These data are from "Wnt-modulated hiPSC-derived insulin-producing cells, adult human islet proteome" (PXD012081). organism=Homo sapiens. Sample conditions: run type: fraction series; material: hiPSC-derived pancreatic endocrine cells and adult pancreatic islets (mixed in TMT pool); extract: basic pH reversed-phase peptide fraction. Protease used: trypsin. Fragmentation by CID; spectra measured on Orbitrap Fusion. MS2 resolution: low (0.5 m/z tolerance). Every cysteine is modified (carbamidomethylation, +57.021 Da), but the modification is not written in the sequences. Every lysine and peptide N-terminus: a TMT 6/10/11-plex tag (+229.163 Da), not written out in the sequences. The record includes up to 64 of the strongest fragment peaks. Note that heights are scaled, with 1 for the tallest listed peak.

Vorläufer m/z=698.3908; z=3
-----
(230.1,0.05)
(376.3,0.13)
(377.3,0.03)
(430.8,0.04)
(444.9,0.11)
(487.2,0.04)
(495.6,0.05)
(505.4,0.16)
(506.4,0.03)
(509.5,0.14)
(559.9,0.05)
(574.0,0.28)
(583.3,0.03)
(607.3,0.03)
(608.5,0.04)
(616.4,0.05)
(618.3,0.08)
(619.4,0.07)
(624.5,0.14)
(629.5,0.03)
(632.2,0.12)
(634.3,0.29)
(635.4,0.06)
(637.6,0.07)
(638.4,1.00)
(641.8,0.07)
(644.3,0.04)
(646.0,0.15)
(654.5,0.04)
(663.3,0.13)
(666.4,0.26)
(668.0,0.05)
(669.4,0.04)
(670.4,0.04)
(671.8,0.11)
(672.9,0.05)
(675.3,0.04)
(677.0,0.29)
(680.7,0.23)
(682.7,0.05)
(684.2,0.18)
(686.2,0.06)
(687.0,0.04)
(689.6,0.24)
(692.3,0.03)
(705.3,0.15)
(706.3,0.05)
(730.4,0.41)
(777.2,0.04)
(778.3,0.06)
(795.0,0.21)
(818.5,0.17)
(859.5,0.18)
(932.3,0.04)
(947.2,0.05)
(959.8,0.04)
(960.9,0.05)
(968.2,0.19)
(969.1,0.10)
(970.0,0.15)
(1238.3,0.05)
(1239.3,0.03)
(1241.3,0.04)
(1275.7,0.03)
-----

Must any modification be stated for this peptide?
The answer is no.

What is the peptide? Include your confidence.
KTAEEEELAEEK
Est. probability: 99%
Lower-ranked matches: none

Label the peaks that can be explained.
y_1 376.3 | y_2 505.4 | y_3 634.3 | y_4 705.3 | y_5 818.5 | y_9++ 668.0 | b_4++ 444.9 | b_5++ 509.5 | b_6++ 574.0 | b_7 1275.7 | b_7++ 638.4 | b_9++ 730.4 | b_10++ 795.0 | b_11++ 859.5 | y_3-H2O 616.4 | b_7-H2O++ 629.5 | y_1 M+1 377.3 | y_2 M+1 506.4 | y_3 M+1 635.4 | y_4 M+1 706.3

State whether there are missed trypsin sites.
1, located after K1.

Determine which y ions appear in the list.
y1, y2, y3, y4, y5 and y9.

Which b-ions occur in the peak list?
b4, b5, b6, b7, b9, b10 and b11.

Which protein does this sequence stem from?
Nucleolar protein 8 (NOL8, Q76FK4), residues 901 to 912.